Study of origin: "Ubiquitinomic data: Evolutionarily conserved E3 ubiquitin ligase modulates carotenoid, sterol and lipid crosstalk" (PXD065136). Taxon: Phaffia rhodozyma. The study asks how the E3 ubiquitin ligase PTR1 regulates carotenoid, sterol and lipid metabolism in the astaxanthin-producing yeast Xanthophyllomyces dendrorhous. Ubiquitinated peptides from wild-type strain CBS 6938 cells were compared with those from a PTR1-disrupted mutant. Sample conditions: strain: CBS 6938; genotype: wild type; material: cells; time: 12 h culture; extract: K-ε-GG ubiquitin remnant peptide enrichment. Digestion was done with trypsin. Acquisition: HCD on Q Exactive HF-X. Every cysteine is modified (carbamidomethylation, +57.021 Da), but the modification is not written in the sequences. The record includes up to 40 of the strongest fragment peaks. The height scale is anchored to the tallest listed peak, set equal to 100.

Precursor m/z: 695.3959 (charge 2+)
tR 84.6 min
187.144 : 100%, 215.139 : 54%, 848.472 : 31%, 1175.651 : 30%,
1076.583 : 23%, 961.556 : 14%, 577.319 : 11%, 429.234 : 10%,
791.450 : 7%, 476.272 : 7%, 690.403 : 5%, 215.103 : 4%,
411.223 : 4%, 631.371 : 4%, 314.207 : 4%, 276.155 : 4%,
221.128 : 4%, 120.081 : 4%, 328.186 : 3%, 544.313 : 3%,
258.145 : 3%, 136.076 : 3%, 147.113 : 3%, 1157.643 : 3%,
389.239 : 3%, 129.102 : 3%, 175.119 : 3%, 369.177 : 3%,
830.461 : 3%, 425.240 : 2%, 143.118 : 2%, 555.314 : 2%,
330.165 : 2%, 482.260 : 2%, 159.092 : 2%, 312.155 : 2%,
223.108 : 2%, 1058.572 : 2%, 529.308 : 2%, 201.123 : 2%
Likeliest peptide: TIVDLGTITSIEK
Probability correct: 99%
Formula: C61H108N14O22
Theoretical neutral mass: 1388.7763 Da
Precursor mass error: +0.7 ppm
Intensity explained: 90%
Taxon: Phaffia rhodozyma
Precursor neutral mass: 1388.777 Da
Order not fixed by the main ion series: T1-I2
Identified fragments: 147.11 (y1), 276.16 (y2), 389.24 (y3), 476.27 (y4), 577.32 (y5), 690.40 (y6), 791.45 (y7), 848.47 (y8), 961.56 (y9), 1076.58 (y10), 1175.65 (y11), 215.14 (b2), 314.21 (b3), 429.23 (b4), 129.10 (y1-18), 258.15 (y2-18), 830.46 (y8-18), 1058.57 (y10-18), 1157.64 (y11-18), 411.22 (b4-18), 187.14 (a2), 201.12 (int(SI)), 215.10 (int(VD)), 312.16 (int(SIE-18)), 328.19 (int(IVD)), 330.17 (int(SIE))